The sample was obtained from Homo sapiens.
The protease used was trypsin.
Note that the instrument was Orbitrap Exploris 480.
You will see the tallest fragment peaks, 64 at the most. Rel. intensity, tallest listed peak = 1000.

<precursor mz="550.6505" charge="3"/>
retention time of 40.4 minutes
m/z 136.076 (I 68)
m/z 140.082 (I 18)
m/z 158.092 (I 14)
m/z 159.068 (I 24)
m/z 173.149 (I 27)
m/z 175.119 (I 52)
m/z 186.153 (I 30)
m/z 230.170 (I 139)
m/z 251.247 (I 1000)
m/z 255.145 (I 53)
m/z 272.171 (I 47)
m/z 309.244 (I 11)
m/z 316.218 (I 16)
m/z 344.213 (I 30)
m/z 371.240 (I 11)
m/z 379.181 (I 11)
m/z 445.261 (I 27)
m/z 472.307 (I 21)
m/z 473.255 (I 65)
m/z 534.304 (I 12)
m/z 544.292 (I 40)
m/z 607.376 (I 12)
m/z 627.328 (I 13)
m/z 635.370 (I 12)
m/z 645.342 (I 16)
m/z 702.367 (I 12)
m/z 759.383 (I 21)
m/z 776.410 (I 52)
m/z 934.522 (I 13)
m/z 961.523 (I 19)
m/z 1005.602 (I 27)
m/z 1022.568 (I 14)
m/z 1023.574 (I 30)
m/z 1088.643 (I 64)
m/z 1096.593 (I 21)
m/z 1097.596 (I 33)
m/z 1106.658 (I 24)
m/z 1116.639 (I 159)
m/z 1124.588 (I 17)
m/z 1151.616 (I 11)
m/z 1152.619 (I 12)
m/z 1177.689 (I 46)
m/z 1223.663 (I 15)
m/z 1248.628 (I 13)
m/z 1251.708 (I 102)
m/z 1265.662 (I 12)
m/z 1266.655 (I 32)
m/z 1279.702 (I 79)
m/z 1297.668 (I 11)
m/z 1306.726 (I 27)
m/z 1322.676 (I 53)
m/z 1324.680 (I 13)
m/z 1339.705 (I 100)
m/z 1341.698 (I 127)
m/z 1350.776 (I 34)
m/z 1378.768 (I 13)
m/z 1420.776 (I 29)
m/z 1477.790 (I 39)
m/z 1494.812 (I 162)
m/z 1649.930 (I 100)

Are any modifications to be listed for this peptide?
Yes, it is modified: a TMT 6/10/11-plex tag on the N-terminus and a TMT 6/10/11-plex tag on K7.

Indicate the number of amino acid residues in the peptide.
Residues: 11.

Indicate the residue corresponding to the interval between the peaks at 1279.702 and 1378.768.
Peak-to-peak difference 99.066; matches valine (V), residue mass 99.068.

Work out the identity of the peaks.
| m/z | ion |
|---|---|
| 175.119 | y1 |
| 272.171 | y2 |
| 371.240 | y3 |
| 534.304 | y4 |
| 1005.602 | y7 |
| 1106.658 | y8 |
| 1177.689 | y9 |
| 1306.726 | y10 |
| 344.213 | b1 |
| 473.255 | b2 |
| 544.292 | b3 |
| 645.342 | b4 |
| 702.367 | b5 |
| 759.383 | b6 |
| 1116.639 | b7 |
| 1279.702 | b8 |
| 1378.768 | b9 |
| 158.092 | y1-NH3 |
| 255.145 | y2-NH3 |
| 1088.643 | y8-H2O |
| 627.328 | b4-H2O |
| 316.218 | a1 |
| 445.261 | a2 |
| 1251.708 | a8 |
| 1350.776 | a9 |
| 1649.930 | prec |
| 472.307 | GGK[+229.1629] internal |
| 635.370 | GGK[+229.1629]Y internal |
| 136.076 | imm(Y) |
| 230.170 | intact tag |

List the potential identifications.
[+229.1629]-NEATGGK[+229.1629]YVPR
Assignment confidence: 99%